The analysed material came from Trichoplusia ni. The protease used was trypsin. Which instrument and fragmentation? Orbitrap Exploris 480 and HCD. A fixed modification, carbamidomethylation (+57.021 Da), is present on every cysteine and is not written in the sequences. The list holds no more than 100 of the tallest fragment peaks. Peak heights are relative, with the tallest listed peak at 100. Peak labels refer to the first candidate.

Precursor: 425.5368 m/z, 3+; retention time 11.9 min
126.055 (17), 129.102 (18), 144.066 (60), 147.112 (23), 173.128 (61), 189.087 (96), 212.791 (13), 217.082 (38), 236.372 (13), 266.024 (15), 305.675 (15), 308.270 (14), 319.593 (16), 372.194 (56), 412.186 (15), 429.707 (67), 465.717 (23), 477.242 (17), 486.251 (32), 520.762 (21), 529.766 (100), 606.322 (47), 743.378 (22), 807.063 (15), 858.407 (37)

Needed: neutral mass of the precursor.
The calculation (m/z − 1.00728) × 3 returns 1273.589 Da.

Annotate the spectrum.
129.102 = y1-H2O; 147.112 = y1; 189.087 = a2; 217.082 = b2; 372.194 = y6 2+; 429.707 = y7 2+; 477.242 = y8-H2O 2+; 486.251 = y8 2+; 520.762 = y9-H2O 2+; 529.766 = y9 2+; 606.322 = y5; 743.378 = y6; 858.407 = y7

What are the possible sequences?
DTSIDHSRSEK [0.99]

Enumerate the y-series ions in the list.
y1, y5, y6, y7, y8 and y9.

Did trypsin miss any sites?
1 left uncut: after R8.

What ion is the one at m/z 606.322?
What appears at m/z 606.322 is y5, namely the last 5 residues (SRSEK), charge 1+.

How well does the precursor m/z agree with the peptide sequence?
Error -1.0 ppm vs. calculated m/z 425.5372.